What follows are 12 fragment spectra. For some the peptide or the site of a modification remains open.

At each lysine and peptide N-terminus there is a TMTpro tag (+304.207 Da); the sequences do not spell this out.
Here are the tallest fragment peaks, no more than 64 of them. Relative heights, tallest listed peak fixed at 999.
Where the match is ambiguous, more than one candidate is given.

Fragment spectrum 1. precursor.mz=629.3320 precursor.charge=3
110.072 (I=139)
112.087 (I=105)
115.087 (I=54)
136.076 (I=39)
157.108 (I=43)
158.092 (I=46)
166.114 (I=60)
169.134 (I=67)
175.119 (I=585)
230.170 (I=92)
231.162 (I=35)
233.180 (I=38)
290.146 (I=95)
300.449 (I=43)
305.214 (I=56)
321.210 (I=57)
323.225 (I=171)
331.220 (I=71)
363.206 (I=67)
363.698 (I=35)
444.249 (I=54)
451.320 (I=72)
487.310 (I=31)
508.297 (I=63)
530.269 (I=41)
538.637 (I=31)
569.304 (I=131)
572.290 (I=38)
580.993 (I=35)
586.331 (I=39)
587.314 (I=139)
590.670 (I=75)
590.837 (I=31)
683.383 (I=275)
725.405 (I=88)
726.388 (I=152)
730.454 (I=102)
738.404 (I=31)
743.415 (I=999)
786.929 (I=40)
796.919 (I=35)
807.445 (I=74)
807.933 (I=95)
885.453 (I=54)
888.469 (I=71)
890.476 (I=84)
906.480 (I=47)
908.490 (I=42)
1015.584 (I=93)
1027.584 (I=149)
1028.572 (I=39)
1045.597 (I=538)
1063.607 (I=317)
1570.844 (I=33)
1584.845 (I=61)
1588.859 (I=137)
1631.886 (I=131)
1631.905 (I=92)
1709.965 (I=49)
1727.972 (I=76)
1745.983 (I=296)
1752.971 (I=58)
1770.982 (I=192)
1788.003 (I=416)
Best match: RLSSLS(ph)DPVSERR
Chance of being right: 0.45
Runners-up: RLSS(ph)LSDPVSERR (prob. 0.30); RLS(ph)SLSDPVSERR (prob. 0.10)
Peak assignments (first sequence):
mz,ion
175.119,y1 +R
331.220,y2 +R
166.114,y2(2+)
743.415,y6
231.162,b1(2+) +R
572.290,b7(2+)
157.108,y1-H2O
158.092,y1-NH3
530.269,y4-NH3
725.405,y6-H2O
726.388,y6-NH3
363.206,y6-H2O(2+)
363.698,y6-NH3(2+)
730.454,b4-H2O
1045.597,b7-H3PO4
807.445,b12-H3PO4(2+)
569.304,int PVSER
112.087,immonium R-NH3
305.214,tag ion

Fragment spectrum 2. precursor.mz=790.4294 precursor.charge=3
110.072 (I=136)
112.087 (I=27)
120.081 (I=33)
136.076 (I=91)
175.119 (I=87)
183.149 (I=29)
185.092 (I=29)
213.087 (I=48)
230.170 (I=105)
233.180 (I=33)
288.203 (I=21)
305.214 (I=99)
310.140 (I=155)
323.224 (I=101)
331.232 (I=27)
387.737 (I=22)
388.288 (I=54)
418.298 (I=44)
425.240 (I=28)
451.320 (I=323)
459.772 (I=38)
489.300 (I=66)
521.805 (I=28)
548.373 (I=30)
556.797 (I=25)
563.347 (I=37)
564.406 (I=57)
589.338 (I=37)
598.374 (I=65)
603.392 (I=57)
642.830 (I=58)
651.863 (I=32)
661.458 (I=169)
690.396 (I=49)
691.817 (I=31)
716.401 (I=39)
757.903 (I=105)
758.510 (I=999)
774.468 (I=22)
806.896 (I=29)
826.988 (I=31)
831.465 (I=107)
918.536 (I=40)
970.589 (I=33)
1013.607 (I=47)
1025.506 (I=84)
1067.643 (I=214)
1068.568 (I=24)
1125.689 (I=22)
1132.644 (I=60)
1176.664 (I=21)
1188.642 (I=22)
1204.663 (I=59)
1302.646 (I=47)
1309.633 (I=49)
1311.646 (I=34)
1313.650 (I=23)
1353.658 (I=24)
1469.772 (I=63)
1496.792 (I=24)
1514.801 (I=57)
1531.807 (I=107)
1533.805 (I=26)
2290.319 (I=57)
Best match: TTARDPIY(ph)PPDPPIK
Chance of being right: 0.45
Runners-up: TT(ph)ARDPIYPPDPPIK (prob. 0.30); T(ph)TARDPIYPPDPPIK (prob. 0.25)
Peak assignments (first sequence):
mz,ion
451.320,y1 +K
564.406,y2 +I
661.458,y3 +P
331.232,y3(2+)
758.510,y4 +P
970.589,y6 +PD
1067.643,y7 +P
425.240,b5(2+)
1302.646,b8 +PIY(ph)
489.300,b2-H2O
831.465,b5-H2O
185.092,int DP-CO
213.087,int DP
310.140,int PPD
112.087,immonium R-NH3
136.076,immonium Y
305.214,tag ion

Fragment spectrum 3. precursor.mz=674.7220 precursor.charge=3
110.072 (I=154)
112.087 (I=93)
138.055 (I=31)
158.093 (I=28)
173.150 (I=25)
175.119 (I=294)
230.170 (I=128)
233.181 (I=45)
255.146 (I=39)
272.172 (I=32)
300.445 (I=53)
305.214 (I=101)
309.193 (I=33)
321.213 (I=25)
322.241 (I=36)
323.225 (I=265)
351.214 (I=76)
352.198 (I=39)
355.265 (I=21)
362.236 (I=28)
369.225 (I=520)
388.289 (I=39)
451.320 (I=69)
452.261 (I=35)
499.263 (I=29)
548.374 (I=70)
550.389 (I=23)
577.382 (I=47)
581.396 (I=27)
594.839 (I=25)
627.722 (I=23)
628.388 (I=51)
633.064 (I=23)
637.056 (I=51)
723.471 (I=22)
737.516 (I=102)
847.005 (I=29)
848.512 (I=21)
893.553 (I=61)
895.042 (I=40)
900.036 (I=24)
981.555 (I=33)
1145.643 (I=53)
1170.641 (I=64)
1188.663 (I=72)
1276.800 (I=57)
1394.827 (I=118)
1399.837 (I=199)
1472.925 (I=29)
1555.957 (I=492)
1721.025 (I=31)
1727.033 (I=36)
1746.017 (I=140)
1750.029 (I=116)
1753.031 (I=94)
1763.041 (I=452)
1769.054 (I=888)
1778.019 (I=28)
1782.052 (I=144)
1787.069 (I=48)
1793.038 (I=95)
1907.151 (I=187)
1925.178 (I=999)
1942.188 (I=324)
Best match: KPNATRPVT(ph)PPR
Chance of being right: 0.99
Runners-up: none in contention
Modifications: phosphorylation on T9
Peak assignments:
mz,ion
175.119,y1 +R
272.172,y2 +P
369.225,y3 +P
737.516,b1 +K
1276.800,b6
1472.925,b8 +PV
158.093,y1-NH3
255.146,y2-NH3
351.214,y3-H2O
352.198,y3-NH3
452.261,y4-H3PO4
1555.957,b9-H3PO4
112.087,immonium R-NH3
305.214,tag ion

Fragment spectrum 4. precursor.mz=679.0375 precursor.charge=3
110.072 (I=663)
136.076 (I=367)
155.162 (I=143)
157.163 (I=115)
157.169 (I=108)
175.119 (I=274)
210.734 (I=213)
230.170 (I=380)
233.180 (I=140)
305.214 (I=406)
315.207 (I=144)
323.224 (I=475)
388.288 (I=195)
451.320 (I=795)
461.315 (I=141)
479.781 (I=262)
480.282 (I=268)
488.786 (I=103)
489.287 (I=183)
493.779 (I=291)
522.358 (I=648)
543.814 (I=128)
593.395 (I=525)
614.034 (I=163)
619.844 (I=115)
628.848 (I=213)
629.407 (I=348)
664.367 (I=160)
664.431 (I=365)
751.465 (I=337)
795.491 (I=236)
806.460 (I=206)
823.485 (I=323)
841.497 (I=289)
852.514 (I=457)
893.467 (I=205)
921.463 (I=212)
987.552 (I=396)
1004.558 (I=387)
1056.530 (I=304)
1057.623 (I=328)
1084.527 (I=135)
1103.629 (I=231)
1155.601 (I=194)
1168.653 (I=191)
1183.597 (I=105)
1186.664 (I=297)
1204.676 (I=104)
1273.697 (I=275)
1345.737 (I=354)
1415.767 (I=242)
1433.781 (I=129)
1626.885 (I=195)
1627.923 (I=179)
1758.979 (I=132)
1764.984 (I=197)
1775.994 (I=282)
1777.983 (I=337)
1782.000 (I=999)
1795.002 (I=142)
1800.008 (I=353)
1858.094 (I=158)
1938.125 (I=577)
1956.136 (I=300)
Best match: RVS(ph)GHYVTSAAAK
Chance of being right: 0.99
Runners-up: none in contention
Modifications: phosphorylation on S3
Peak assignments:
mz,ion
451.320,y1 +K
522.358,y2 +A
593.395,y3 +A
664.431,y4 +A
751.465,y5 +S
852.514,y6 +T
461.315,b1 +R
921.463,b5
1084.527,b6 +Y
1183.597,b7 +V
629.407,b3-H3PO4
315.207,b3-H3PO4(2+)
823.485,b5-H3PO4
493.779,b6-H3PO4(2+)
1186.664,b8-H3PO4
1273.697,b9-H3PO4
1415.767,b11-H3PO4
893.467,a5
1056.530,a6
1155.601,a7
110.072,immonium H
136.076,immonium Y
305.214,tag ion

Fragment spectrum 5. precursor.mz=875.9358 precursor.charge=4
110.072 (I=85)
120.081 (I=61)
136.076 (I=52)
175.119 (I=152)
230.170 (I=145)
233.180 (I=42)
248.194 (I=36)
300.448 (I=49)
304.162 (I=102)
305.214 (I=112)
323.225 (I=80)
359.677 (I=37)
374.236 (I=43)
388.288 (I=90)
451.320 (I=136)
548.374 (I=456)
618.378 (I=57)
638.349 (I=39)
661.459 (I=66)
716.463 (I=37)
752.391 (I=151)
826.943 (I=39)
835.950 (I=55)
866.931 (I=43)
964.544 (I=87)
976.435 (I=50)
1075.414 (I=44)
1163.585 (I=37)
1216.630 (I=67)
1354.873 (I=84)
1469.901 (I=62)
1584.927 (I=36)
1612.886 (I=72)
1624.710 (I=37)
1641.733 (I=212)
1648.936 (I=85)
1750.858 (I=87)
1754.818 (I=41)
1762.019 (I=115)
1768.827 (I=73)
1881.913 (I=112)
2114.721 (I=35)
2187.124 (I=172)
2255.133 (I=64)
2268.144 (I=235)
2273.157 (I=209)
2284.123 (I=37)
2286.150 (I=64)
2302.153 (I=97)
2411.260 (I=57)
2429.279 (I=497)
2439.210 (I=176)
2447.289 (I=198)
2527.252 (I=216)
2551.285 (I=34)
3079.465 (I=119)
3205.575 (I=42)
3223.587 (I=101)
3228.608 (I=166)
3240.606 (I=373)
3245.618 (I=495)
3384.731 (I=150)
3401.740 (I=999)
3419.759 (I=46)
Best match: GFENVIHDKLPLQES(ph)EEEEREER
Chance of being right: 0.99
Runners-up: none in contention
Modifications: phosphorylation on S15
Peak assignments:
mz,ion
175.119,y1 +R
304.162,y2 +E
359.677,y5(2+) +ERE
976.435,y7 +EE
638.349,b3 +GFE
752.391,b4 +N
964.544,b6 +VI
1216.630,b8 +HD
1648.936,b9 +K
1762.019,b10 +L
1641.733,y13-H3PO4
1754.818,y14-H3PO4
2187.124,y15-H3PO4
2302.153,y16-H3PO4
2439.210,y17-H3PO4
3228.608,b22-H3PO4
1750.858,parent(2+)
110.072,immonium H
120.081,immonium F
305.214,tag ion

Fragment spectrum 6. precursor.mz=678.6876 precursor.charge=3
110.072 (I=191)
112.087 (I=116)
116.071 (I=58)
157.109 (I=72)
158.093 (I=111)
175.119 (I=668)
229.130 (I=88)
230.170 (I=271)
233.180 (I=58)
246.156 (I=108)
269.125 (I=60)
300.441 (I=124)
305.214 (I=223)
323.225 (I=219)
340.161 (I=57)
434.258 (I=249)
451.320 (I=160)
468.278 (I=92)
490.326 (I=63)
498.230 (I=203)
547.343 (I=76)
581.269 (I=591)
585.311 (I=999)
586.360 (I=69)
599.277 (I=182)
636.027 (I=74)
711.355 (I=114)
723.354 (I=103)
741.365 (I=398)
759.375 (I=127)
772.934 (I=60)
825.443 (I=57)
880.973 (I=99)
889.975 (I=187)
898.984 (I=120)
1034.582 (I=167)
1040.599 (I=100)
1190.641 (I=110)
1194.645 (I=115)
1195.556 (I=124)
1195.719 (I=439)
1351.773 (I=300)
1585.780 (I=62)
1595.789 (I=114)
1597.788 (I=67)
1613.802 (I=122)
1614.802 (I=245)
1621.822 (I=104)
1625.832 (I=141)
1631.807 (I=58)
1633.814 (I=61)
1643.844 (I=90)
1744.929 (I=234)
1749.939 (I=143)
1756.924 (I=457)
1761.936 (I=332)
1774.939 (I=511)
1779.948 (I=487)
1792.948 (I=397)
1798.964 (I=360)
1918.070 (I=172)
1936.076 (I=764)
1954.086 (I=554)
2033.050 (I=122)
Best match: ELKTDSS(ph)PNQAR
Chance of being right: 0.85
Runners-up: ELKTDS(ph)SPNQAR (prob. 0.10)
Modifications: phosphorylation on S7
Peak assignments (first sequence):
mz,ion
175.119,y1 +R
246.156,y2 +A
585.311,y5 +PNQ
434.258,b1 +E
547.343,b2 +L
490.326,b3(2+) +K
1195.719,b5 +TD
157.109,y1-H2O
158.093,y1-NH3
229.130,y2-NH3
741.365,y7-H3PO4
1351.773,b7-H3PO4
340.161,int PNQ
112.087,immonium R-NH3
305.214,tag ion

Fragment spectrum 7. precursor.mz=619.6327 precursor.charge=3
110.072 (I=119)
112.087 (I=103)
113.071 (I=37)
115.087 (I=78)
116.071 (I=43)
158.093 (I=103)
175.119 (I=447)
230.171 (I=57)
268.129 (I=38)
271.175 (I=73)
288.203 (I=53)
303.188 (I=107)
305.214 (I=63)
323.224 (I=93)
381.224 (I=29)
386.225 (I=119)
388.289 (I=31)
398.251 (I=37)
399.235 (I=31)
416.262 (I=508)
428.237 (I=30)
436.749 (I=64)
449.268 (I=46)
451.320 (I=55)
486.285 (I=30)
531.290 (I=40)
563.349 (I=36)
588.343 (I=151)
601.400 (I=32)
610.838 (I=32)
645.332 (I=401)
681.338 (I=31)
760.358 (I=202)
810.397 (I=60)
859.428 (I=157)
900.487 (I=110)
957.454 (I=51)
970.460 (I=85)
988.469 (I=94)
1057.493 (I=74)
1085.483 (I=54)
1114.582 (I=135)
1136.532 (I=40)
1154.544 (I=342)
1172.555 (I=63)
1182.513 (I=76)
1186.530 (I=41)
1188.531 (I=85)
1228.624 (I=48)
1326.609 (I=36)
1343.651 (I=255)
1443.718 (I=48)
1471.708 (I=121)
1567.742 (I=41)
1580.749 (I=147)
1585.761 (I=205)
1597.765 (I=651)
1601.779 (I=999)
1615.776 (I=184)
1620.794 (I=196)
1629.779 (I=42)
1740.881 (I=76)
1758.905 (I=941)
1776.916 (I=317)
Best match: SGRPS(ph)EVDNDQLR
Chance of being right: 0.99
Runners-up: none in contention
Modifications: phosphorylation on S5
Peak assignments:
mz,ion
175.119,y1 +R
288.203,y2 +L
416.262,y3 +Q
531.290,y4 +D
645.332,y5 +N
760.358,y6 +D
859.428,y7 +V
988.469,y8 +E
449.268,b2 +SG
303.188,b3(2+) +R
1326.609,b9
158.093,y1-NH3
271.175,y2-NH3
398.251,y3-H2O
399.235,y3-NH3
970.460,y8-H2O
1057.493,y9-H3PO4
1154.544,y10-H3PO4
588.343,b3-NH3
386.225,b5-H3PO4(2+)
900.487,b6-H3PO4
1114.582,b8-H3PO4
1228.624,b9-H3PO4
1343.651,b10-H3PO4
1471.708,b11-H3PO4
112.087,immonium R-NH3
305.214,tag ion

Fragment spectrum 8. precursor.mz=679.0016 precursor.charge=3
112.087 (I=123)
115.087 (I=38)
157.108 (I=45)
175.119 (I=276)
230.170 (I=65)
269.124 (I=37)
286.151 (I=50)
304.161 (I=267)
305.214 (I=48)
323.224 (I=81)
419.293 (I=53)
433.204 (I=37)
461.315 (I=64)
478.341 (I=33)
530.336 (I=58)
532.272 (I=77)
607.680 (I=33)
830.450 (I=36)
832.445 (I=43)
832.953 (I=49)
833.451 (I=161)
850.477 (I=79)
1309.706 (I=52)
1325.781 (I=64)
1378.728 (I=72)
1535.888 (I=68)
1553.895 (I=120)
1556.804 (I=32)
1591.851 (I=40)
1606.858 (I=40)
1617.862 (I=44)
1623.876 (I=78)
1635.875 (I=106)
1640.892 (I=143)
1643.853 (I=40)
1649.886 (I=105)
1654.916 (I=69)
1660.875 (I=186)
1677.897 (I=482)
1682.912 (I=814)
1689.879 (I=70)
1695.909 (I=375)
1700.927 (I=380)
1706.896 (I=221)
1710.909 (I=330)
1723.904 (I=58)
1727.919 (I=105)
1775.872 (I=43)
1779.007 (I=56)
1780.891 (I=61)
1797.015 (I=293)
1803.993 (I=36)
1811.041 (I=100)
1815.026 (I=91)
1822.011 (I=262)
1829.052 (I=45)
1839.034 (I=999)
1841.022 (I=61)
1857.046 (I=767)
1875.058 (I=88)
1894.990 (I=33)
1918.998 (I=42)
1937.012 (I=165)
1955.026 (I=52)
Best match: RS(ph)FS(ph)KEVEER
Chance of being right: 0.90
Runners-up: none in contention
Modifications: phosphorylation on S2 and phosphorylation on S4
Peak assignments:
mz,ion
175.119,y1 +R
304.161,y2 +E
433.204,y3 +E
532.272,y4 +V
461.315,b1 +R
157.108,y1-H2O
286.151,y2-H2O
1309.706,y8-H3PO4
530.336,b2-H3PO4
112.087,immonium R-NH3
305.214,tag ion

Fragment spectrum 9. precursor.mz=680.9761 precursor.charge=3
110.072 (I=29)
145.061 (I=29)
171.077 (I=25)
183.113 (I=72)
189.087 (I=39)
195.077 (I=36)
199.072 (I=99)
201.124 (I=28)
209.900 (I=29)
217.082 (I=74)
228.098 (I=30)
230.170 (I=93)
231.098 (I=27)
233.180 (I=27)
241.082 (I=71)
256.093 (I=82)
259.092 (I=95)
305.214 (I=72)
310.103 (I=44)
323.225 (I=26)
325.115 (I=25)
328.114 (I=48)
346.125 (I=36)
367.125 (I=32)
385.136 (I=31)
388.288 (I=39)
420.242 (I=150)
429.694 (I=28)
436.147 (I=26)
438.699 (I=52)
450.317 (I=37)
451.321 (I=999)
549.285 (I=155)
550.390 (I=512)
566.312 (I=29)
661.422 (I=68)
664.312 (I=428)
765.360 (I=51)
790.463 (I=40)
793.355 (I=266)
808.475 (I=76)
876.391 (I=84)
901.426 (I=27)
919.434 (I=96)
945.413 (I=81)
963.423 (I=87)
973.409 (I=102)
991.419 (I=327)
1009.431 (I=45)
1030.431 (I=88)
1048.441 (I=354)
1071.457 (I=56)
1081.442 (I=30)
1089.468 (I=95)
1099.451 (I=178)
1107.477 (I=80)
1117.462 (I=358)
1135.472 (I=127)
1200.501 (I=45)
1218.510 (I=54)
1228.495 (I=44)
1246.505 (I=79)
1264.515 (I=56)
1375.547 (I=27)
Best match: DEDET(ph)DGSEEVK
Chance of being right: 0.75
Runners-up: DEDETDGS(ph)EEVK (prob. 0.25)
Peak assignments (first sequence):
mz,ion
451.321,y1 +K
550.390,y2 +V
808.475,y4 +EE
420.242,b1 +D
549.285,b2 +E
664.312,b3 +D
793.355,b4 +E
661.422,y3-H2O
790.463,y4-H2O
876.391,b5-H3PO4
991.419,b6-H3PO4
1048.441,b7-H3PO4
1135.472,b8-H3PO4
1264.515,b9-H3PO4
765.360,a4
145.061,int GS
189.087,int SE-CO
199.072,int SE-H2O
217.082,int SE
231.098,int EE-CO
241.082,int EE-H2O
259.092,int EE
328.114,int SEE-H2O
346.125,int SEE
305.214,tag ion

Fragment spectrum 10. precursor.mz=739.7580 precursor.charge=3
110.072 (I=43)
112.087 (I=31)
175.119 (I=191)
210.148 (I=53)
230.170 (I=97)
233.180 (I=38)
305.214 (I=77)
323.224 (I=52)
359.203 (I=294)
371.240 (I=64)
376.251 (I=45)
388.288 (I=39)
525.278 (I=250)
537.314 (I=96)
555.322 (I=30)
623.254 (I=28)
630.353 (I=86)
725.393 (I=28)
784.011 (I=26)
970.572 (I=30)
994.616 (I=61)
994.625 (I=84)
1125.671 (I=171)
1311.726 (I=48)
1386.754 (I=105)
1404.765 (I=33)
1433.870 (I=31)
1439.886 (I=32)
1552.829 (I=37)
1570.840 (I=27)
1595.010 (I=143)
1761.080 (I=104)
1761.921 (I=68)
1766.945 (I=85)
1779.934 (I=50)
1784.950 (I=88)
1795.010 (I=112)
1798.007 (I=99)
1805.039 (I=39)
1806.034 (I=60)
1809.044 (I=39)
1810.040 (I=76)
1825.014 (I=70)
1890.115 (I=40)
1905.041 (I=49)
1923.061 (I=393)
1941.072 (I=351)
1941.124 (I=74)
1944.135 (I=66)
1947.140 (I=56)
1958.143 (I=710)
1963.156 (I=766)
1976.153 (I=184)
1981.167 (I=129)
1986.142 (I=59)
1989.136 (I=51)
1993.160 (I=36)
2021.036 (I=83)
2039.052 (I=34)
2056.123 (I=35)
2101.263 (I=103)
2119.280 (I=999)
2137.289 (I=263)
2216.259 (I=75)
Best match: AGKEPAKPS(ph)PSR
Chance of being right: 0.90
Runners-up: none in contention
Modifications: phosphorylation on S9
Peak assignments:
mz,ion
175.119,y1 +R
359.203,y3 +PS
623.254,y5 +PS(ph)
376.251,b1 +A
994.616,b4 +GKE
1595.010,b7 +PAK
525.278,y5-H3PO4
1125.671,y8-H3PO4
1761.080,b9-H3PO4
112.087,immonium R-NH3
305.214,tag ion

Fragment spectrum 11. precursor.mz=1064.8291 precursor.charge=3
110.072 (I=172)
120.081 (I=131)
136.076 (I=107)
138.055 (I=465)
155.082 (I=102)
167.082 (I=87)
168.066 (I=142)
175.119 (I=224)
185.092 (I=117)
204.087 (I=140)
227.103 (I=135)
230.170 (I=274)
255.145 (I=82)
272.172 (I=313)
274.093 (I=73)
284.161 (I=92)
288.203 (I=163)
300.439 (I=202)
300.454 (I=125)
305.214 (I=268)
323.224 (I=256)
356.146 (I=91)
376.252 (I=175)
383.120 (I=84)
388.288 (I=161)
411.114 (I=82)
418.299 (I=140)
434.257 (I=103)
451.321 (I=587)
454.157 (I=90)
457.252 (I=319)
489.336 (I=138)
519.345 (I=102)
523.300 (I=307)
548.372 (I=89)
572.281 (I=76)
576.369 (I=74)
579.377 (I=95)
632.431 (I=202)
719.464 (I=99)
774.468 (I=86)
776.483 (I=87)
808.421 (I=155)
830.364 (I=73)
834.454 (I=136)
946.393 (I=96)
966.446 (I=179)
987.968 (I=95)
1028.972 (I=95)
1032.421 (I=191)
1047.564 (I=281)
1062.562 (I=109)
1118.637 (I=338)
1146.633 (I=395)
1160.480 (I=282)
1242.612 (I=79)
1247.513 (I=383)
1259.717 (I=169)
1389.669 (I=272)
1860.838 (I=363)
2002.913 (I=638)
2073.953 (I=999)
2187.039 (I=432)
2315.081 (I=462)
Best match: LTLSGS(ph)DSVILGDTTTSGASDEEDGQPR
Chance of being right: 0.70
Runners-up: LTLSGSDS(ph)VILGDTTTSGASDEEDGQPR (prob. 0.30)
Peak assignments (first sequence):
mz,ion
175.119,y1 +R
272.172,y2 +P
457.252,y4 +GQ
572.281,y5 +D
830.364,y7 +EE
1032.421,y9 +SD
1160.480,y11 +GA
1247.513,y12 +S
418.299,b1 +L
519.345,b2 +T
632.431,b3 +L
719.464,b4 +S
776.483,b5 +G
255.145,y2-NH3
1047.564,b8-H3PO4
1146.633,b9-H3PO4
1259.717,b10-H3PO4
305.214,tag ion

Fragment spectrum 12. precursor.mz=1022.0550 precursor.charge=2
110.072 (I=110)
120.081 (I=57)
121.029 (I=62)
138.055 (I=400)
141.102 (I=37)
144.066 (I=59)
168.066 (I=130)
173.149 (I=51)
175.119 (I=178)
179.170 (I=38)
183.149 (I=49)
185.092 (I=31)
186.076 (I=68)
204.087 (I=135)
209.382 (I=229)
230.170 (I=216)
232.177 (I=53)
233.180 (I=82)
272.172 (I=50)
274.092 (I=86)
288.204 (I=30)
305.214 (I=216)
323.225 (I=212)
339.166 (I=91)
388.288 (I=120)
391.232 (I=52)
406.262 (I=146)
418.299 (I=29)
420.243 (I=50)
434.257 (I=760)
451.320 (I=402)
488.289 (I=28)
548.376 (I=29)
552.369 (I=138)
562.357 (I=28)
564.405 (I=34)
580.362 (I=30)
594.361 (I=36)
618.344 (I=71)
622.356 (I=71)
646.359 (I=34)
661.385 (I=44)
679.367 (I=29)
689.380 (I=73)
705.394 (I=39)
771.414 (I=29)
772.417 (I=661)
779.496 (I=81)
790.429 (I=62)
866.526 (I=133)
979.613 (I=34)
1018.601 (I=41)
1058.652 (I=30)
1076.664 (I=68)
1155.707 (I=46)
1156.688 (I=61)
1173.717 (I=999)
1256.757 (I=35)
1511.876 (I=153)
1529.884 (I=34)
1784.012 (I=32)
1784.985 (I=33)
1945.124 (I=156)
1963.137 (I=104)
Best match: EPSAT(ph)PPISNLTK
Chance of being right: 0.99
Runners-up: none in contention
Modifications: phosphorylation on T5
Peak assignments:
mz,ion
451.320,y1 +K
552.369,y2 +T
779.496,y4 +NL
866.526,y5 +S
979.613,y6 +I
1076.664,y7 +P
1173.717,y8 +P
434.257,b1 +E
618.344,b3 +PS
689.380,b4 +A
1058.652,y7-H2O
1155.707,y8-H2O
1156.688,y8-NH3
1256.757,y9-H3PO4
1511.876,y12-H3PO4
772.417,b5-H3PO4
406.262,a1
661.385,a4
185.092,int PS
622.356,int PPISNL
305.214,tag ion

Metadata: Material from Homo sapiens was analysed. The digest was prepared with trypsin. Analysis was carried out on Q Exactive HF-X. The software merged each recognised isotope cluster into one peak at charge 1.